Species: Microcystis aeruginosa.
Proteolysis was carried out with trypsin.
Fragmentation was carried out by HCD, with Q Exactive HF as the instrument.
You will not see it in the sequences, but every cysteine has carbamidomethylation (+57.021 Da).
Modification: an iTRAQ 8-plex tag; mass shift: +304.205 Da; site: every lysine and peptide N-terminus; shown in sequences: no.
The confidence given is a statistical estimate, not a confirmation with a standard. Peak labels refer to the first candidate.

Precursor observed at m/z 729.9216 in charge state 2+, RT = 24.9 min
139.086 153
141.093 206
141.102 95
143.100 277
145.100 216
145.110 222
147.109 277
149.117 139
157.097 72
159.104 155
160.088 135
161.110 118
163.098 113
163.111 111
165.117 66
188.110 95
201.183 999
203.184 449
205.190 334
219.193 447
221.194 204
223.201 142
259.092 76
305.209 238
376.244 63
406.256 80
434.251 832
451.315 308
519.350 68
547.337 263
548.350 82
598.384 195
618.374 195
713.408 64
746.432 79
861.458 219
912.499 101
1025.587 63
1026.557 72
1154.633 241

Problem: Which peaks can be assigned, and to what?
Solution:
451.32	y1+
598.38	y2+
713.41	y3+
912.50	y5+
1025.59	y6+
434.25	b1+
547.34	b2+
618.37	b3+
746.43	b4+
861.46	b5+
406.26	a1+
305.21	cleaved tag

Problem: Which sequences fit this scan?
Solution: ELAQDFK
Match probability: 99%
Alternative assignments: nothing close

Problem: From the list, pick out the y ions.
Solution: y1, y2, y3, y5 and y6.

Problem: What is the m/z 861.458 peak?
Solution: Peak m/z 861.458 -> b5+: the first 5 residues (ELAQD), charge 1+.

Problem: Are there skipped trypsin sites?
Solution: None present.

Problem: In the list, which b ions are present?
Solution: b1, b2, b3, b4 and b5.